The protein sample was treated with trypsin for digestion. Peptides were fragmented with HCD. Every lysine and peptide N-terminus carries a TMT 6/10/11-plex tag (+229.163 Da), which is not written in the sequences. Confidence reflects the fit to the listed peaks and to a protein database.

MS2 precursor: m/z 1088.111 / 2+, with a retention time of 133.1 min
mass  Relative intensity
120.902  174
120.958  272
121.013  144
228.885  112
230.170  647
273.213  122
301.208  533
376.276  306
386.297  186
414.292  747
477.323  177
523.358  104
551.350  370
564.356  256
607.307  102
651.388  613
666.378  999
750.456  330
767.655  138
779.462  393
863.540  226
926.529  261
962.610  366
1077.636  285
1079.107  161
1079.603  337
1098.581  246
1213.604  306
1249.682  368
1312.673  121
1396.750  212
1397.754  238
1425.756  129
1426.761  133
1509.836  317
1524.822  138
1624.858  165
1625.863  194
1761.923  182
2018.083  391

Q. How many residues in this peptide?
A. The peptide is 16 residues long.

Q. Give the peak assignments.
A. 376.276 (y1); 477.323 (y2); 564.356 (y3); 651.388 (y4); 750.456 (y5); 863.540 (y6); 962.610 (y7); 1077.636 (y8); 1249.682 (y10); 1396.750 (y11); 1509.836 (y12); 1624.858 (y13); 1761.923 (y14); 301.208 (b1); 414.292 (b2); 551.350 (b3); 666.378 (b4); 779.462 (b5); 926.529 (b6); 1098.581 (b8); 1213.604 (b9); 607.307 (b9^2); 1312.673 (b10); 1425.756 (b11); 1524.822 (b12); 273.213 (a1); 386.297 (a2); 523.358 (a3); 1397.754 (a11); 1079.107 (precursor-H2O^2); 1079.603 (precursor-NH3^2); 230.170 (cleaved tag); 1426.761 (b11 M+1); 1625.863 (y13 M+1)

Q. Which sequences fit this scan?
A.
#1 AIHDLFGDDVLVSSTK (prob. 99%)

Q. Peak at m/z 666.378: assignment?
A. Peak at m/z 666.378, assigned b4: the first 4 residues (AIHD), charge 1+.

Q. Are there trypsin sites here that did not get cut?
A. No, none.

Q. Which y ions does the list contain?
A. y1, y2, y3, y4, y5, y6, y7, y8, y10, y11, y12, y13 and y14.